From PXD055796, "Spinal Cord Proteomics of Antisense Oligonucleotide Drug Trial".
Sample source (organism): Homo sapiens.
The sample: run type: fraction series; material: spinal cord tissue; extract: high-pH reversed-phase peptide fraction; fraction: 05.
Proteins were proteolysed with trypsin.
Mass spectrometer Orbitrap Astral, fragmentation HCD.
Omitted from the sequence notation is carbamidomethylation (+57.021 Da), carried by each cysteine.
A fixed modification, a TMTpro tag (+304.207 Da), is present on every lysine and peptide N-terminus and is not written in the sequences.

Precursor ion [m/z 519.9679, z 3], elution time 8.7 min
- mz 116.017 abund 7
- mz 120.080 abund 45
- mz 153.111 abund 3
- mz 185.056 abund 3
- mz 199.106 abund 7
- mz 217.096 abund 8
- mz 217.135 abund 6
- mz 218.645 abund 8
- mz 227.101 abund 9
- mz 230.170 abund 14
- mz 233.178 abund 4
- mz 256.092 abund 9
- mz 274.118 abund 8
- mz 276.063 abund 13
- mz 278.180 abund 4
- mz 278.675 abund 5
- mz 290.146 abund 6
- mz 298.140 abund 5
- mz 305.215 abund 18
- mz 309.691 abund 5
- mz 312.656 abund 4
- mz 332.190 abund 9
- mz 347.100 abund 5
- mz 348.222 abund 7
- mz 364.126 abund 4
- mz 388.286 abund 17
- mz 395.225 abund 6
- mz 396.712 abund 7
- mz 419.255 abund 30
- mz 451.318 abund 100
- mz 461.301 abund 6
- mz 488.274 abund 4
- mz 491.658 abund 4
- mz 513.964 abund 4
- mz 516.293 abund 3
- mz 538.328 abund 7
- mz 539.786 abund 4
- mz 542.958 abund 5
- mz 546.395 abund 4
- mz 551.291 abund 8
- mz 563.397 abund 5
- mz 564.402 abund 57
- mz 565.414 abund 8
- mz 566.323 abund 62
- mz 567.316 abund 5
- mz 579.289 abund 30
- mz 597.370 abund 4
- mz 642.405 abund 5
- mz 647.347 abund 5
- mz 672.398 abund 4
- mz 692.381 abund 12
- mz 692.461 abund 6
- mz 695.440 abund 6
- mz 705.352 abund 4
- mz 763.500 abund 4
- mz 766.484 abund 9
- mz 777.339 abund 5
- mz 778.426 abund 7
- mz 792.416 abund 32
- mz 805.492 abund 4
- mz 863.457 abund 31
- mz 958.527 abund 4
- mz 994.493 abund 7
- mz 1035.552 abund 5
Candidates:
  NFPEAMLK: very strong, 99%
Modifications: only the fixed ones
Elemental formula: C59[13C]14H118N12[15N]4O18S
Calculated mass: 1556.8882 Da
Error: -4.0 ppm
Backbone bonds with an ion: 6 of 7
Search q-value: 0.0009
Protein: ATP-binding cassette sub-family A member 2 (ABCA2, Q9BZC7)
Location: 2302-2309
Stretches of unproven order: P3-E4
Peak identities: 451.318 [y1 +K]; 564.402 [y2 +L]; 695.440 [y3 +M]; 348.222 [y3²⁺]; 766.484 [y4 +A]; 419.255 [b1 +N]; 566.323 [b2 +F]; 792.416 [b4 +PE]; 863.457 [b5 +A]; 994.493 [b6 +M]; 488.274 [y6-NH3²⁺]; 538.328 [a2]; 513.964 [precursor-H2O³⁺]; 199.106 [int(PE-CO)]; 227.101 [int(PE)]; 298.140 [int(PEA)]; 120.080 [immonium F]; 305.215 [intact tag]